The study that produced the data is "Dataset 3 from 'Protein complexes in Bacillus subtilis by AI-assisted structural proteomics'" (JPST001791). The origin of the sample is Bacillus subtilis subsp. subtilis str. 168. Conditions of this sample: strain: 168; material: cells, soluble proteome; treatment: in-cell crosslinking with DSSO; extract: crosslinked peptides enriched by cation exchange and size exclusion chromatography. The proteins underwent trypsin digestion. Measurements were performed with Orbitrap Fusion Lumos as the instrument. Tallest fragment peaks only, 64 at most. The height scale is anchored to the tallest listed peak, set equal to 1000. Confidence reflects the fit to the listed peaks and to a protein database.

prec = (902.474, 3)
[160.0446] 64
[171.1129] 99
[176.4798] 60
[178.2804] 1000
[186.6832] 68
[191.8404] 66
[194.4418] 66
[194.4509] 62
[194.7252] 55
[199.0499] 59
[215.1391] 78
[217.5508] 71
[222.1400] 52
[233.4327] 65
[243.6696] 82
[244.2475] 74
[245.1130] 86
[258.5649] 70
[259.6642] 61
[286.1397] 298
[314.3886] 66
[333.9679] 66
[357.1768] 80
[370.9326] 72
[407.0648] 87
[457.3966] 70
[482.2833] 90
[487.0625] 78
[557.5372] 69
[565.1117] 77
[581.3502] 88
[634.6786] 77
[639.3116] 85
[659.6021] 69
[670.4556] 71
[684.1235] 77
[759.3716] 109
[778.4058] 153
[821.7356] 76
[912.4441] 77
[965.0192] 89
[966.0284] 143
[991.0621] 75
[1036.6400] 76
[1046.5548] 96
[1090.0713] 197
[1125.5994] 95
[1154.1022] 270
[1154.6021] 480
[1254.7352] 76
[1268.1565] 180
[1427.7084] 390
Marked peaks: 482.2833 (y(4)); 581.3502 (y(5) +V); 1427.7084 (y(12)); 778.4058 (y(13)++ +K); 965.0192 (y(16)++ +FIL); 1046.5548 (y(17)++ +Y); 1090.0713 (y(18)++ +S); 1125.5994 (y(19)++ +A); 1154.1022 (y(20)++ +G); 1268.1565 (y(22)++ +DL); 171.1129 (b(2) +AV); 286.1397 (b(3) +D); 759.3716 (b(8)-H2O); 357.1768 (ENL internal); 1154.6021 (y(20)++ isotope)
Top candidate: AVDLGASYFILKPFDMENLVGHIR - probable
Modifications: none; Elemental formula: C125H193N31O34S; Calculated mass: 2704.4047 Da; Species: Bacillus subtilis; Measured neutral mass: 2704.400 Da; Order not shown by the fragments: A1-V2, F9-L11, P13-L19, G21-R24